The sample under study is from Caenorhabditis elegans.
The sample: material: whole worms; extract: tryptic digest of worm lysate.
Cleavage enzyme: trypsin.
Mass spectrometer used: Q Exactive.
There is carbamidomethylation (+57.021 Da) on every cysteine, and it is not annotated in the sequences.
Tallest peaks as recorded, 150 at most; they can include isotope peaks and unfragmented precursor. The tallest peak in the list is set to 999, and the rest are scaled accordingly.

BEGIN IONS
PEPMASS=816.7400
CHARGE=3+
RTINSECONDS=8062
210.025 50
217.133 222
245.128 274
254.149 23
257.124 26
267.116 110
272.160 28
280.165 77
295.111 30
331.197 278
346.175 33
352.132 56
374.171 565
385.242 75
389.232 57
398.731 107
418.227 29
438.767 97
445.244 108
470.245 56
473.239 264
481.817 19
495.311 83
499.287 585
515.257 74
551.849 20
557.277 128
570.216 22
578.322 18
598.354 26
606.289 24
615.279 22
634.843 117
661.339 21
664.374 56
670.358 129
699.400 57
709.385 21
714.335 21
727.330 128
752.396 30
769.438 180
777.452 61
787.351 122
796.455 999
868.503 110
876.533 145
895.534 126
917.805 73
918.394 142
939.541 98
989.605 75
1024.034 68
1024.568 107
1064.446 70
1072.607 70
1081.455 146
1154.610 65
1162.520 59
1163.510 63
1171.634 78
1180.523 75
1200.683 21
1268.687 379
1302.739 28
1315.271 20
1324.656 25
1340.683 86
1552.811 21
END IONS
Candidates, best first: {"VTQQTNDMYVPFEVPTVPAPSK": "very high, 99%"}
Modified residues: none
Chemical formula: C110H170N26O35S
Calculated monoisotopic mass: 2447.2043 Da
Matched intensity: 66%
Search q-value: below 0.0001
From protein: GMP reductase (gmpr-1, O16294)
Taxon: Caenorhabditis elegans
Observed mass: 2447.198 Da
Order taken from the database: V1-D7, P18-A19, P20-K22
Peak assignments:
| m/z | ion |
|---|---|
| 796.455 | y8 |
| 499.287 | y5 |
| 374.171 | int. PFE |
| 1268.687 | y12 |
| 331.197 | y3 |
| 245.128 | int. PF |
| 473.239 | int. VPFE |
| 217.133 | int. PF-CO |
| 1081.455 | b9 |
| 918.394 | b8 |
| 895.534 | y9 |
| 787.351 | b7 |
| 634.843 | y12++ |
| 267.116 | int. MY-CO |
| 398.731 | y8++ |
| 1024.568 | y10 |
| 1171.634 | y11 |
| 1180.523 | b10 |
| 1064.446 | b9-NH3 |
| 1154.610 | y11-NH3 |
| 1163.510 | b10-NH3 |
| 1162.520 | b10-H2O |
| 699.400 | y7 |
| 295.111 | int. MY |
| 257.124 | int. QQ |
| 598.354 | y6 |